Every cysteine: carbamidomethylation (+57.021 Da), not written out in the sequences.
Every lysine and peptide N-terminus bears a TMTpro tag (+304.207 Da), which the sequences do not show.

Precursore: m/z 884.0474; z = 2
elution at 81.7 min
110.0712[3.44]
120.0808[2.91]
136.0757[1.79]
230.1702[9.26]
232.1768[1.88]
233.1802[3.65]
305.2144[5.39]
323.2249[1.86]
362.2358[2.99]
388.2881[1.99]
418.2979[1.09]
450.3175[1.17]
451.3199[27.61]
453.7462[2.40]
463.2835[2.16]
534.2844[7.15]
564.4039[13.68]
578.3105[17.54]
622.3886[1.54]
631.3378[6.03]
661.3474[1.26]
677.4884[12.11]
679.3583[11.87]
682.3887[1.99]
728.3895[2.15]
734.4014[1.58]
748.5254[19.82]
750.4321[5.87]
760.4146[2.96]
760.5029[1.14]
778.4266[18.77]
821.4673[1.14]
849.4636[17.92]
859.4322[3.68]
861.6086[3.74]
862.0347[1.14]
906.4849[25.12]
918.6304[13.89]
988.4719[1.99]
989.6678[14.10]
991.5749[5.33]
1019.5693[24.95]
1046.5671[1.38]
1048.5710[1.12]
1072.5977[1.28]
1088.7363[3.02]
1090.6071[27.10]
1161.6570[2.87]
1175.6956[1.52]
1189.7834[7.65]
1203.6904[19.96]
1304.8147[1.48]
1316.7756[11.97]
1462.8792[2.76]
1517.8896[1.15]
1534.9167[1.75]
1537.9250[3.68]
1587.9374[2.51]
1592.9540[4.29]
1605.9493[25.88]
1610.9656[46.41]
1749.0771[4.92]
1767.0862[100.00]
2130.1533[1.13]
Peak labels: 451.32 y1; 564.40 y2; 677.49 y3; 748.53 y4; 861.61 y5; 918.63 y6; 989.67 y7; 1088.74 y8; 1189.78 y9; 1304.81 y10; 362.24 b1; 463.28 b2; 578.31 b3; 679.36 b4; 778.43 b5; 849.46 b6; 906.48 b7; 1019.57 b8; 1090.61 b9; 1203.69 b10; 1316.78 b11; 661.35 b4-H2O; 760.41 b5-H2O; 1072.60 b9-H2O; 750.43 a5; 821.47 a6; 991.57 a8; 1175.70 a10; 1767.09 prec; 305.21 cleaved tag
Top hit: GTDTVAGIALIK
How sure: 0.99
Other possibilities: none
Modified residues: only the fixed ones
Chemical formula: C67[13C]14H141N15[15N]4O23
Monoisotopic mass: 1766.0799 Da
Precursor error: +0.2 ppm
Protein: Nicotinamide phosphoribosyltransferase (Nampt, Q80Z29)
Residues: 217-228
Protein's organism: Rattus norvegicus
Precursor neutral mass: 1766.080 Da

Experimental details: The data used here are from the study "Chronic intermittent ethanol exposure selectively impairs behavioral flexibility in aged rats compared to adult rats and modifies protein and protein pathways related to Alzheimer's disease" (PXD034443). Sampled organism(s): Rattus norvegicus. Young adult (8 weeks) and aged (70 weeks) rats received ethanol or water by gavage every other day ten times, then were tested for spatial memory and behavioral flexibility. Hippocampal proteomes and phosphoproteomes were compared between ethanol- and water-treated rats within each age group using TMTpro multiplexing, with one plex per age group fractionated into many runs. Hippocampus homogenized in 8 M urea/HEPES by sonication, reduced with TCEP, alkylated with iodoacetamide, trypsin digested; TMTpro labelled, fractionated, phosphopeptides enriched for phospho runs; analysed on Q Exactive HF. Conditions of this sample: material: hippocampus; time: young adult (8 weeks old at start); tmt mix: ethanol gavage and water gavage rats; fraction: 10. The enzyme used for digestion was trypsin. These spectra were measured on Q Exactive HF.